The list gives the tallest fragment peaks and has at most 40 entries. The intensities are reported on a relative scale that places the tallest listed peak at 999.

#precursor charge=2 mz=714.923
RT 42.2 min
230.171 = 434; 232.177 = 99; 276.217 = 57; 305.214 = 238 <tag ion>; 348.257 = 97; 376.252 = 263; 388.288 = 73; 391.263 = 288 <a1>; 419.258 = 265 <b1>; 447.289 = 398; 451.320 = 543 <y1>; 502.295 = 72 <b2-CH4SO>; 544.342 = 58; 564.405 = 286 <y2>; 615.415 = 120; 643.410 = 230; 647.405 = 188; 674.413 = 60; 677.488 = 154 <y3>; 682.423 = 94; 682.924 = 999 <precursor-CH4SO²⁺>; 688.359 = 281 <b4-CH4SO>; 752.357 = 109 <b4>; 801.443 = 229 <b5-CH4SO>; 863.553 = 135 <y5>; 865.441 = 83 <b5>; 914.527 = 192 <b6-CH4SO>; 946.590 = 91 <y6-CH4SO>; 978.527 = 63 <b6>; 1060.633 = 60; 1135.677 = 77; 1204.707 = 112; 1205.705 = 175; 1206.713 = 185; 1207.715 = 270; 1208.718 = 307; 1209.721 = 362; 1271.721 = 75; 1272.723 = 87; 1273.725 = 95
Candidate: [TMTpro]-NM[Oxidation]GEILK[TMTpro], probability 99%
Formula: C50[13C]14H111N11[15N]4O18S
Intensity explained: 50%
Bond coverage: 5 of 6
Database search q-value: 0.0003
Source protein: Reactive Intermediate Deaminase A, chloroplastic (RIDA, Q94JQ4)
Position in protein: 119-125
Residues whose order the peaks leave open: G3-E4

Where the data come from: Sample organism: Arabidopsis thaliana. Recorded for this sample: material: seedlings; medium: MS solid medium. The proteins had been digested by trypsin. Fragmentation by HCD; spectra measured on Q Exactive HF.